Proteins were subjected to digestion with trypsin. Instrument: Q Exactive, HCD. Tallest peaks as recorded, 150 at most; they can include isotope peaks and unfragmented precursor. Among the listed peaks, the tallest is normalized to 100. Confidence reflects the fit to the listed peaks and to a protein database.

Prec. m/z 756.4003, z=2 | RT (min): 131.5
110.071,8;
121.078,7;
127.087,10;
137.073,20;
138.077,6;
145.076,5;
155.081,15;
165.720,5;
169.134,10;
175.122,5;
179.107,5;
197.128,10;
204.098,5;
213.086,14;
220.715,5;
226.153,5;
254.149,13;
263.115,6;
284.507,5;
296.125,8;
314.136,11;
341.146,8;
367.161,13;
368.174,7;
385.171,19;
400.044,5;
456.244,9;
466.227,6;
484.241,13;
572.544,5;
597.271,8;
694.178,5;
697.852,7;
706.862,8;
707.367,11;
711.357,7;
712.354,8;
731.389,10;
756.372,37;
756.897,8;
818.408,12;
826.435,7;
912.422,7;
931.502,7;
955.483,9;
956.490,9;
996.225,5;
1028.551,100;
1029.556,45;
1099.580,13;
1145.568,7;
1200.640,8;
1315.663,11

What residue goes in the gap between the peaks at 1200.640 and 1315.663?
Here the gap is 115.023, a match for aspartate (D) with its residue mass of 115.027.

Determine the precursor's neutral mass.
1510.786 Da, where the mass equals 2 times (m/z − 1.00728).

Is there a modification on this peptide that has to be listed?
Negative.

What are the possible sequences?
VPDTAPISSSPWVR (99%)

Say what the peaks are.
169.134: a2; 175.122: y1; 197.128: b2; 213.086: internal PD; 296.125: internal PDT-H2O; 314.136: internal PDT; 385.171: internal PDTA; 456.244: a5; 466.227: b5-H2O; 484.241: b5; 697.852: y13-H2O++; 706.862: y13++; 707.367: y13++ iso1; 731.389: y6; 818.408: y7; 931.502: y8; 955.483: b10; 956.490: b10 iso1; 1028.551: y9; 1029.556: y9 iso1; 1099.580: y10; 1200.640: y11; 1315.663: y12

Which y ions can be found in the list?
y1, y6, y7, y8, y9, y10, y11, y12 and y13.

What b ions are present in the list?
b2, b5 and b10.